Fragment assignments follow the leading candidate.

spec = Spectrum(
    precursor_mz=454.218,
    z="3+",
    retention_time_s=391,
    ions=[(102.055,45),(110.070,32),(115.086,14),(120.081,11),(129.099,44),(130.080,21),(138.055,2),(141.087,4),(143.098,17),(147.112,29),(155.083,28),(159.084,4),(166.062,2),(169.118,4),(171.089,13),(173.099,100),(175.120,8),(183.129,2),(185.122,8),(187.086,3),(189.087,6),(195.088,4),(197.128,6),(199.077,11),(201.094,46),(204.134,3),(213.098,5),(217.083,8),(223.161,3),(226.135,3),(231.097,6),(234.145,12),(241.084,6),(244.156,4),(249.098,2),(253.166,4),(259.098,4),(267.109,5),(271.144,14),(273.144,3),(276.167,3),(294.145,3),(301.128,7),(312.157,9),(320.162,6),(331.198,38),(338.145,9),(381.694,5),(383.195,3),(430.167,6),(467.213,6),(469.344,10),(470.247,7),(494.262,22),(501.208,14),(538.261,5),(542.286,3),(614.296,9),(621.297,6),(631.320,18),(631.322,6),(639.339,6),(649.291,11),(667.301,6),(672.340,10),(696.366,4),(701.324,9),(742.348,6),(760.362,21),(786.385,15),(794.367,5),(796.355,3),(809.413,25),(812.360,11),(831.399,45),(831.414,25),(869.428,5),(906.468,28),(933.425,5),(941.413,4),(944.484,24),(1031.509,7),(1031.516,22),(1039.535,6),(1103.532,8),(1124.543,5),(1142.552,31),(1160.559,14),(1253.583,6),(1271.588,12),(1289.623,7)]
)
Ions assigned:
- imm E, 102.06
- imm H, 110.07
- y1, 147.11
- y2, 234.15
- y3, 331.20
- int(AEH), 338.15
- y4, 494.26
- int(AEHY), 501.21
- y5-NH3, 614.30
- y5, 631.32
- y6-H2O, 742.35
- y6, 760.36
- y7, 831.40
- y8, 944.48
- y9, 1031.52
- y10-H2O, 1142.55
- y10, 1160.56
- y11-H2O, 1271.59
Sequences that fit: {"AEESLAEHYPSK": "99%"}
Modified residues: none
Backbone bonds with an ion: 10 of 11
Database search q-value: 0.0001
Precursor neutral mass: 1359.632 Da
Stretches of unproven order: A1-E2

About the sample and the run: Proteolysis: trypsin.